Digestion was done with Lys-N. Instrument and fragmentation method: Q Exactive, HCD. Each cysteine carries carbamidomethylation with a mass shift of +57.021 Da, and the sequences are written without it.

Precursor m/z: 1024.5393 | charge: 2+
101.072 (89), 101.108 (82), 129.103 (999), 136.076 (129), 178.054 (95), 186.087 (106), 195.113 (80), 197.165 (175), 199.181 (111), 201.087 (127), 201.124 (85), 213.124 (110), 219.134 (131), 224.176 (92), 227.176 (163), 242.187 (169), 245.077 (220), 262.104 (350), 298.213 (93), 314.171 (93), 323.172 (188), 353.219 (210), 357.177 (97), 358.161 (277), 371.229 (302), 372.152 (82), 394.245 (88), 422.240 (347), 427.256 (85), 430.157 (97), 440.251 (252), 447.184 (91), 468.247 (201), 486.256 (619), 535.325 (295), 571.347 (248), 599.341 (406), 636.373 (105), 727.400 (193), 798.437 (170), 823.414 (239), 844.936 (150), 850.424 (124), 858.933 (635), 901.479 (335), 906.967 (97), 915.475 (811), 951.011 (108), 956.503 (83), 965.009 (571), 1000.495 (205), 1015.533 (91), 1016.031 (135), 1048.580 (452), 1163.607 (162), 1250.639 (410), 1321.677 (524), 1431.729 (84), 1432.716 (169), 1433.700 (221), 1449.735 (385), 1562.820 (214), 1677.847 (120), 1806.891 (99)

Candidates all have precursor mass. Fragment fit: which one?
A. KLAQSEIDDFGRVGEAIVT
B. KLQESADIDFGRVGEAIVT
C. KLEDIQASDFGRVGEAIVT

Choose C, KLEDIQASDFGRVGEAIVT. Matches (b and y ions) = 10 for A, 10 for B and 20 for C.

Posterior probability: 99%
Annotation: immonium Q = 101.072 | a1 = 101.108 | internal-EA = 201.087 | y2-H2O = 201.124 | y2 = 219.134 | b2-H2O = 224.176 | b2 = 242.187 | internal-ED = 245.077 | internal-EAI = 314.171 | b3-H2O = 353.219 | internal-DIQ = 357.177 | internal-LED = 358.161 | b3 = 371.229 | b4-H2O = 468.247 | b4 = 486.256 | a5 = 571.347 | b5 = 599.341 | b6 = 727.400 | b7 = 798.437 | b15²⁺ = 823.414 | b16-NH3²⁺ = 850.424 | b16²⁺ = 858.933 | b17-NH3²⁺ = 906.967 | b17²⁺ = 915.475 | b18-NH3²⁺ = 956.503 | b18²⁺ = 965.009 | b9 = 1000.495 | parent-H2O²⁺ = 1015.533 | parent-NH3²⁺ = 1016.031 | y10 = 1048.580 | y11 = 1163.607 | y12 = 1250.639 | y13 = 1321.677 | y14-H2O = 1431.729 | y14-NH3 = 1432.716 | y14 = 1449.735 | y15 = 1562.820 | y16 = 1677.847 | y17 = 1806.891